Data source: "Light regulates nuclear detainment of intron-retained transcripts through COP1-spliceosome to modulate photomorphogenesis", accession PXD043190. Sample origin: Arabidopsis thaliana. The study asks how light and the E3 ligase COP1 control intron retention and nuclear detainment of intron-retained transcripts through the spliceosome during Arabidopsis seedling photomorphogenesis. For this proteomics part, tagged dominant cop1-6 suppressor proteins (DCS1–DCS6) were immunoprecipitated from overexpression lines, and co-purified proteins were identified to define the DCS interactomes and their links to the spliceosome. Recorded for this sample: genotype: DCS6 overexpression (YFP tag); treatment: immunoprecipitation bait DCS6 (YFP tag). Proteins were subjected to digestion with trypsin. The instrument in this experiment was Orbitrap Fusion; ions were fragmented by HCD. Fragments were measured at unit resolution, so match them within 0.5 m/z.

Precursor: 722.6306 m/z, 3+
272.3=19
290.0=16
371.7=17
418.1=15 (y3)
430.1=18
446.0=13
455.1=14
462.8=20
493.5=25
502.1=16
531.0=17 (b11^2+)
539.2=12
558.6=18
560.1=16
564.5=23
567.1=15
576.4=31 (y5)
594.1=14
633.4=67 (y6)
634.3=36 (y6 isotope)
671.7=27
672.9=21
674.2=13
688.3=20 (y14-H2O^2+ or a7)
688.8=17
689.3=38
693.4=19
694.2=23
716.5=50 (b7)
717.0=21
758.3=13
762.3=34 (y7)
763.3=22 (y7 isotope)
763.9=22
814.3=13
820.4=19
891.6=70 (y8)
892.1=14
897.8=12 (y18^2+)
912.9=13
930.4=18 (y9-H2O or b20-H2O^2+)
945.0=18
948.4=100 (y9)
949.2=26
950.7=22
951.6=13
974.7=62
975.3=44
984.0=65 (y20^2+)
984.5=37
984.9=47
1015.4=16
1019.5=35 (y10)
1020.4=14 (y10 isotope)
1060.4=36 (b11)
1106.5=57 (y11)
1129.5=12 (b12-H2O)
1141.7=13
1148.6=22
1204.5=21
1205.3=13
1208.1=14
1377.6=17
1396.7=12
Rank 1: AQGDESKGDGDSAGEEGGTENR
Assignment confidence: 0.99
Modified residues: none
Molecular formula: C81H128N28O42
Theoretical neutral mass: 2164.8741 Da
Bonds covered: 11 of 21
Neutral mass: 2164.870 Da
Order not fixed by the main ion series: A1-Q2, G3-D4, E5-K7, G8-D11, G18-T19, E20-R22